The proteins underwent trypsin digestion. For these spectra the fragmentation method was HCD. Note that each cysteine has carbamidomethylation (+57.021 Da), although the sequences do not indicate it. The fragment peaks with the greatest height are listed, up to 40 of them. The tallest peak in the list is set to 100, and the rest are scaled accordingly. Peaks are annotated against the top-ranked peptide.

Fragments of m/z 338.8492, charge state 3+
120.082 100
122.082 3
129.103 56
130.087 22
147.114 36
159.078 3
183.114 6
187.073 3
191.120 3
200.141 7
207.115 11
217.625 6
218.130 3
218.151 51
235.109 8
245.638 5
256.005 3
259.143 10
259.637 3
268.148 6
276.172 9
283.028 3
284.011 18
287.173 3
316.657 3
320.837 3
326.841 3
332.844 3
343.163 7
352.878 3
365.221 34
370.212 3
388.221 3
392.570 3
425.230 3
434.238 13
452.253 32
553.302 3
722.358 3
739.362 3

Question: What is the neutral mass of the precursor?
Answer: With 1.00728 as the proton mass, (m/z − 1.00728) × 3 = 1013.526 Da.

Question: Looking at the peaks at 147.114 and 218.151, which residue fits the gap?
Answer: Subtraction gives 71.037, which matches the residue mass of alanine (A) (71.037).

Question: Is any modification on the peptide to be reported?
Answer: No modifications to list.

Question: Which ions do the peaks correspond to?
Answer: 147.114 -> y1 +K, 218.151 -> y2 +A, 365.221 -> y3 +F, 183.114 -> y3²⁺, 452.253 -> y4 +S, 553.302 -> y5 +T, 739.362 -> y7 +GE, 434.238 -> y8²⁺ +K, 276.172 -> b2 +FK, 129.103 -> y1-H2O, 130.087 -> y1-NH3, 200.141 -> y2-H2O, 217.625 -> y4-H2O²⁺, 268.148 -> y5-H2O²⁺, 425.230 -> y8-H2O²⁺, 259.143 -> b2-NH3, 316.657 -> b6-H2O²⁺, 332.844 -> precursor-H2O³⁺, 159.078 -> int. GE-CO, 187.073 -> int. GE, 207.115 -> int. SF-CO, 235.109 -> int. SF, 120.082 -> Imm-F, 218.130 -> y4-H2O²⁺ iso1

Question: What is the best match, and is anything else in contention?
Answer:
  FKGETSFAK: very high, 99%

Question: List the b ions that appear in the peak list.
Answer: b2.